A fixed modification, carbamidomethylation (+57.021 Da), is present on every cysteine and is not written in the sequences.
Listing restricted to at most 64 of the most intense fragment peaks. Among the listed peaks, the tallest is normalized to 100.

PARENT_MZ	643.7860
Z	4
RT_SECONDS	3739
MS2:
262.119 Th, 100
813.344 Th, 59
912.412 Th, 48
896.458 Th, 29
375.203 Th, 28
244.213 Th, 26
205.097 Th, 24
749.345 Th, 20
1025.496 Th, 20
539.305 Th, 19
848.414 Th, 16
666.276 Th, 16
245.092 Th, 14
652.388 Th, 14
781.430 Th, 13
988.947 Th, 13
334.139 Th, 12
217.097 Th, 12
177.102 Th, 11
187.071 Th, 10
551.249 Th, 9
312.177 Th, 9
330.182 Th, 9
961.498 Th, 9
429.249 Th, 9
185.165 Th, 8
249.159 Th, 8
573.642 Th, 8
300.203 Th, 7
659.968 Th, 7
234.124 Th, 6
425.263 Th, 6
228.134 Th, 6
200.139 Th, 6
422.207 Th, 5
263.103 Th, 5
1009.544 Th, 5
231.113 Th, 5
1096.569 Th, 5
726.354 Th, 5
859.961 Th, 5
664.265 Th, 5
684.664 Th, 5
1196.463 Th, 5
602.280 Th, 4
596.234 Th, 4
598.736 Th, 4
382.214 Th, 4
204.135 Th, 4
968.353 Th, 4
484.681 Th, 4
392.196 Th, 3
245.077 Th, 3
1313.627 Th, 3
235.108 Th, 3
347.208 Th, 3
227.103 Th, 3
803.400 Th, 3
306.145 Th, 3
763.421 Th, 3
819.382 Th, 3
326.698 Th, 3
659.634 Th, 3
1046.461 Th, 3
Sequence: FGEFDPENHADGCSLDELNIHR (0.99)
Modifications: only the fixed ones; Formula: C109H158N32O39S; Mass error: +2.5 ppm; Explained intensity: 27%; Cleavages seen: 13 of 21; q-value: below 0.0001; Protein: Calcium-regulated actin-bundling protein C-terminal domain-containing protein (EHI_010570, C4LYU4); Position in protein: 49-70; Taxon: Entamoeba histolytica; Residues the ladder does not order: F1-G2, P6-D11, G12-C13, H21-R22
Interpreted peaks: 177.102: a2, 205.097: b2, 306.145: a3, 312.177: y2, 326.698: y5^2+, 334.139: b3, 382.214: y6-H2O^2+, 425.263: y3, 539.305: y4, 596.234: b5, 652.388: y5, 659.634: y17^3+, 659.968: y17^3+ 13C, 664.265: internal PENHAD, 763.421: y6-H2O, 781.430: y6, 896.458: y7, 988.947: y17^2+, 1009.544: y8, 1046.461: y18^2+, 1096.569: y9, 1313.627: y11
Probably mixed in: FNIVFDEM[+15.9949]QK, charge 2, m/z 643.81; its peaks: 262.119: b2, 375.203: b3, 422.207: y3, 551.249: y4, 666.276: y5, 813.344: y6, 912.412: y7, 1025.496: y8

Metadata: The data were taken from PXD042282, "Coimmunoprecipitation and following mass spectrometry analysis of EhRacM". The sample under study is from Entamoeba histolytica HM-1:IMSS. Sample details: strain: HM-1:IMSS; material: trophozoites; genotype: HA-EhRacM overexpression; treatment: DSP crosslinking; medium: BIS medium; extract: anti-HA co-immunoprecipitation eluate. The digest was prepared with trypsin. Mass spectrometer: Orbitrap Fusion Lumos.